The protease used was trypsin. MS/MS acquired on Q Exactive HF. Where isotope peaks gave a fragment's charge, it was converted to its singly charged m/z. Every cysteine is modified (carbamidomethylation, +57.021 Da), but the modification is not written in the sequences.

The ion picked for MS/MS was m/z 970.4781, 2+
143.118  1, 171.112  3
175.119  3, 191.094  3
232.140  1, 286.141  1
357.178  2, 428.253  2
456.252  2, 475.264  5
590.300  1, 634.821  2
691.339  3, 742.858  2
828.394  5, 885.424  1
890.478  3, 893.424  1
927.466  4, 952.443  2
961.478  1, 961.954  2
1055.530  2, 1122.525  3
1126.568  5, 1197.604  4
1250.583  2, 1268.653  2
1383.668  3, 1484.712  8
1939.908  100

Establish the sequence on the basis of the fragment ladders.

At charge 2+, a precursor m/z of 970.4781 gives a neutral mass of 1938.942 Da.

Series: y; read from: C-terminus; start: water plus a proton (19.018):
y1 175.119: +156.101 = R
y2 232.140: +57.021 = G
y 475.264: +243.124 = a gap consistent with D + K, or R + S
y 590.300: +115.036 = D
y 691.339: +101.039 = T
y 828.394: +137.055 = H
y 927.466: +99.072 = V
y 1055.530: +128.064 = Q
y 1126.568: +71.038 = A
y 1197.604: +71.036 = A
y 1268.653: +71.049 = A
y 1383.668: +115.015 = D
y 1484.712: +101.044 = T
MH+ minus the last y ion: 455.24 = residues not identified by this step

The b-ion series, read from the N-terminus, with a start of 1.007 (one proton):
b2 171.112: +170.105 = a gap consistent with A + V, or G + L/I
b 357.178: +186.066 = a gap consistent with W, or A + D, or E + G
b 456.252: +99.074 = V
b 885.424: +429.172 = residues not identified by this step

Reading, N- to C-terminus: <170.105><186.066>VTDAAAQVHTD<243.124>GR (unresolved stretches are given as masses).

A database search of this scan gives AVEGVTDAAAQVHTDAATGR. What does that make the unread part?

AV weighs 170.106, for the gap of 170.105.
EG weighs 186.064, for the gap of 186.066.
AAT weighs 243.122, for the gap of 243.124.
Its calculated mass is 1938.940 Da, and the precursor gives 1938.942.

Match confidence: 0.99
Annotation:
143.118: a2+
171.112: b2+
175.119: y1+
232.140: y2+
286.141: int VEG
357.178: b4+
428.253: a5+
456.252: b5+
475.264: y5+
590.300: y6+
634.821: y13++
691.339: y7+
742.858: y15++
828.394: y8+
885.424: b10+
927.466: y9+
961.478: prec-H2O++
961.954: prec-NH3++
1055.530: y10+
1126.568: y11+
1197.604: y12+
1268.653: y13+
1383.668: y14+
1484.712: y15+